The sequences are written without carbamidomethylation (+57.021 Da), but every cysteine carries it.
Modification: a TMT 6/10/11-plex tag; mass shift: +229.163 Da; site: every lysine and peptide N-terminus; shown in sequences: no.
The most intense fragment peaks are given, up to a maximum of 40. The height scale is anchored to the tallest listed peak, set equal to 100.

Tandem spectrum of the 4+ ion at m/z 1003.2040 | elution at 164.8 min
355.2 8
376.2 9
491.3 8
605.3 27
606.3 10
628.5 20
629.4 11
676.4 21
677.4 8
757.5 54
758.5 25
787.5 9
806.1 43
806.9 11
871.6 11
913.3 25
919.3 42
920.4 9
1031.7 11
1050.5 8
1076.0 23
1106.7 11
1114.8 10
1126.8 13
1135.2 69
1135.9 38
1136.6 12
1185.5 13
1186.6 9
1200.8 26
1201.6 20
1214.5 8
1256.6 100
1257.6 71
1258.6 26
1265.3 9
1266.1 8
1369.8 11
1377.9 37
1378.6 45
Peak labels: 376.2: y1, 491.3: y2, 605.3: y3, 606.3: y3+i, 628.5: b4, 676.4: y4, 677.4: y4+i, 757.5: b5, 758.5: b5+i, 787.5: y5-NH3, 806.1: b13^2, 871.6: b14^2, 919.3: y6, 920.4: y6+i, 1050.5: y7, 1106.7: y17^2, 1114.8: b19^2, 1135.2: y18^2, 1185.5: b9, 1186.6: b9+i, 1200.8: y19^2, 1256.6: b10, 1257.6: b10+i, 1265.3: y20^2, 1377.9: y22^2
Best hit: EGVIEPDTDAPQEMGDENAEITEEMMDQANDK [90%]
Modified residues: only the fixed ones
Formula: C158[13C]8H263N39[15N]2O67S3
Bond coverage: 15 of 31
Source protein: Hsc70-interacting protein (ST13, P50502)
Protein's organism: Homo sapiens
Neutral mass: 4008.787 Da
Stretches of unproven order: E1-I4, P6-D9, P11-Q12, D16-A19, E20-M25, D27-Q28

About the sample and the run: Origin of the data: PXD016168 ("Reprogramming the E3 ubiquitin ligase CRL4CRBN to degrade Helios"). organism=Homo sapiens. Sample details: run type: fraction series; strain: Jurkat; material: cells; health: T-cell acute lymphoblastic leukemia cell line; time: 4 hours; tmt channels: vehicle (DMSO) x3, ALV1 1 µM, ALV2 1 µM; fraction: 1. Protein cleavage by trypsin. Instrument = Orbitrap Fusion Lumos; fragmentation = CID. Fragment tolerance: 0.5 m/z.